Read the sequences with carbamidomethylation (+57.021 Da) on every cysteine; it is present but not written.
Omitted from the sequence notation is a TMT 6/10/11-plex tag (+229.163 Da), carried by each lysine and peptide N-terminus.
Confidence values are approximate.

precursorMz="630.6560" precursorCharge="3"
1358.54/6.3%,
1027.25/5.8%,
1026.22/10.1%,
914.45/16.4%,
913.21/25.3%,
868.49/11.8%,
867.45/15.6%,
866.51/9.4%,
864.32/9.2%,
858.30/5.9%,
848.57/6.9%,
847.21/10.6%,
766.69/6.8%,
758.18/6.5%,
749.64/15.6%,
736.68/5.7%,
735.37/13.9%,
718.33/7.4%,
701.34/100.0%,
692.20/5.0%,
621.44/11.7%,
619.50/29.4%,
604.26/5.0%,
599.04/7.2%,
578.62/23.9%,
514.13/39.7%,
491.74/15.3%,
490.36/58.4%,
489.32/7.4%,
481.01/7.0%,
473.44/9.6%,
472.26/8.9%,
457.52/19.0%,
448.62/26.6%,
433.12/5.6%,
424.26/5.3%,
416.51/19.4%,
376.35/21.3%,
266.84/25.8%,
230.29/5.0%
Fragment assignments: 376.35: y1 +K; 490.36: y2 +N; 621.44: y3 +M; 735.37: y4 +N; 864.32: y5 +E; 489.32: y6^2 +I; 913.21: b6; 457.52: b6^2; 514.13: b7^2 +I; 578.62: b8^2 +E; 758.18: b11^2 +NMN; 472.26: y2-H2O; 604.26: y3-NH3; 718.33: y4-NH3; 448.62: b6-H2O^2 or b6-NH3^2
Peptide matches:
1. SSYCSVIENMNK (99%)
Theoretical neutral mass: 1888.9429 Da
Precursor mass error: +1.7 ppm
Share of listed intensity explained: 44%
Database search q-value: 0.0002
From protein: Ankycorbin (RAI14, Q9P0K7)
Protein's organism: Homo sapiens
Order taken from the database: S1-V6

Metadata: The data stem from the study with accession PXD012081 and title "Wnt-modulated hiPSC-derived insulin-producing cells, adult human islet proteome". The sample under study is from Homo sapiens. Conditions of this sample: run type: fraction series; material: hiPSC-derived pancreatic endocrine cells and adult pancreatic islets (mixed in TMT pool); extract: basic pH reversed-phase peptide fraction. Digested with trypsin. MS2 spectra: CID, acquired on Orbitrap Fusion. Fragments were measured at unit resolution, so match them within 0.5 m/z.